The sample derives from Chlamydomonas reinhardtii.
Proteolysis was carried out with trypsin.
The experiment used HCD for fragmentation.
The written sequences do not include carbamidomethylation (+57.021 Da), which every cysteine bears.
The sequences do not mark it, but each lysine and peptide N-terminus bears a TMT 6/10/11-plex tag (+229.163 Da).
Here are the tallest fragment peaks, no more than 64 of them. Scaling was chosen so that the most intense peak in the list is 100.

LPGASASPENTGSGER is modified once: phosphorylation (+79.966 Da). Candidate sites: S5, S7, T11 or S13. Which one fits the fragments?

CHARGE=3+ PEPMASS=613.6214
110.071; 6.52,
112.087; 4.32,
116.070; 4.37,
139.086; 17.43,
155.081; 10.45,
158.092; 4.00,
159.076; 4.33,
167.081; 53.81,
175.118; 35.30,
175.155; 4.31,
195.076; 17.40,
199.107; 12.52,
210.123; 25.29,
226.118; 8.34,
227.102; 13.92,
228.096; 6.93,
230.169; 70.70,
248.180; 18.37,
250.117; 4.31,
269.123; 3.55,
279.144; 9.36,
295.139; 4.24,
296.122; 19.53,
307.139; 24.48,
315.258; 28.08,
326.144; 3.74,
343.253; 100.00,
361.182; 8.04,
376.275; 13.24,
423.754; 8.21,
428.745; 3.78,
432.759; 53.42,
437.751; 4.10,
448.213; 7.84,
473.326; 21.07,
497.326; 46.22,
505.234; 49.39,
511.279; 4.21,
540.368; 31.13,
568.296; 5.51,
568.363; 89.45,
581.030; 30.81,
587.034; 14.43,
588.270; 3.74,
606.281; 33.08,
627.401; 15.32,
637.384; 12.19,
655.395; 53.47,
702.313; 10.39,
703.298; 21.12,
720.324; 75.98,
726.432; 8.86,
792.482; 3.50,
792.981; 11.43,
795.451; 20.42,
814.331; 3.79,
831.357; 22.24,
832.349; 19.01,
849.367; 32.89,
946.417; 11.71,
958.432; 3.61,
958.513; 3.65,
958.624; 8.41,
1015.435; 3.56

Placement on S7 fits b5 at 655.395 and b6 at 726.432; placement on S5 does not. S7 fits y6 at 606.281, y7 at 720.324 and y8 at 849.367; the alternative, T11, fails to. Evidence: y5 at 505.234, y6 at 606.281 and y7 at 720.324. Fits S7. Does not fit S13. The modification sits at S7, so the peptide is LPGASAS[+79.9663]PENTGSGER.

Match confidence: 99%
Labelled peaks:
112.087	imm R-NH3
155.081	internal PG
158.092	y1-NH3
159.076	internal AS
175.118	y1
199.107	internal PE-CO
226.118	internal PGA
227.102	internal PE
230.169	cleaved tag
315.258	a1
343.253	b1
361.182	y3
448.213	y4
497.326	b3
505.234	y5
540.368	a4
568.363	b4
588.270	y6-H2O
606.281	y6
627.401	a5
637.384	b5-H2O
655.395	b5
702.313	y7-H2O
703.298	y7-NH3
720.324	y7
726.432	b6
795.451	b7-H3PO4
831.357	y8-H2O
849.367	y8
946.417	y9
1015.435	y10-H3PO4